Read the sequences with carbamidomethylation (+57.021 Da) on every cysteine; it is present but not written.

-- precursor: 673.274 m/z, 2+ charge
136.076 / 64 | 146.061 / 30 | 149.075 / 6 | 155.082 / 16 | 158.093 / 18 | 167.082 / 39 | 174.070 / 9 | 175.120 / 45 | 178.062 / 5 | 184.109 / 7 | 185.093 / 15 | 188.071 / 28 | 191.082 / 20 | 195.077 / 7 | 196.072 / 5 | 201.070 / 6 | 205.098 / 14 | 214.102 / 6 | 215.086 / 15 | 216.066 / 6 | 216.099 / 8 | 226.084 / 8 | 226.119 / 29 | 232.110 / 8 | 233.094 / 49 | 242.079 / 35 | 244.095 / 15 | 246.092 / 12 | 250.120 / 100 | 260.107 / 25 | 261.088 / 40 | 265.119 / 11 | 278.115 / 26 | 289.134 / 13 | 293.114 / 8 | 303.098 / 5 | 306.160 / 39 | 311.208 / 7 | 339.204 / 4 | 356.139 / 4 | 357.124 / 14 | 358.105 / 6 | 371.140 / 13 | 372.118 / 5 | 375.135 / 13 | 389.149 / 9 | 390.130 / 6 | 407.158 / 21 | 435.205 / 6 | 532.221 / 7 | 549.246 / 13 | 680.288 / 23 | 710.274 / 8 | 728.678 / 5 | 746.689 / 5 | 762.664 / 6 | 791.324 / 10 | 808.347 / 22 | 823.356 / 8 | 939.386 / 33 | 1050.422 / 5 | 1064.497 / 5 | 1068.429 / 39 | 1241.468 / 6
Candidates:
  NYEMQMNEMR (confidence 99%)
Modified residues: none
Monoisotopic mass: 1344.5261 Da
From protein: Uncharacterized protein (MGAL_10B077567, A0A8B6HIW0)
Residues: 313-322
Organism: Mytilus galloprovincialis
Neutral mass: 1344.533 Da
Order not fixed by the main ion series: N1-Y2
Assigned peaks: a2 = 250.120 | Y immonium = 136.076 | y1 = 175.120 | b2-NH3 = 261.088 | y2 = 306.160 | y8 = 1068.429 | y7 = 939.386 | b2 = 278.115 | b2-H2O = 260.107 | y5 = 680.288 | y6 = 808.347 | b3 = 407.158 | y1-NH3 = 158.093 | internal-NE = 244.095 | internal-MNE-H2O = 357.124 | y2-NH3 = 289.134 | y4 = 549.246 | internal-MNE = 375.135 | internal-MN = 246.092 | internal-YE-CO = 265.119 | y6-NH3 = 791.324 | b3-H2O = 389.149 | internal-NE-H2O = 226.084 | internal-YE = 293.114 | internal-NE-CO = 216.099 | y4-NH3 = 532.221 | b3-NH3 = 390.130 | y3 = 435.205 | y8-H2O = 1050.422

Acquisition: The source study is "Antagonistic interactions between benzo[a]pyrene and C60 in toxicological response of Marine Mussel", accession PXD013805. The sample material stems from Mytilus galloprovincialis. Proteolysis was carried out with trypsin. Measured on LTQ Orbitrap Velos.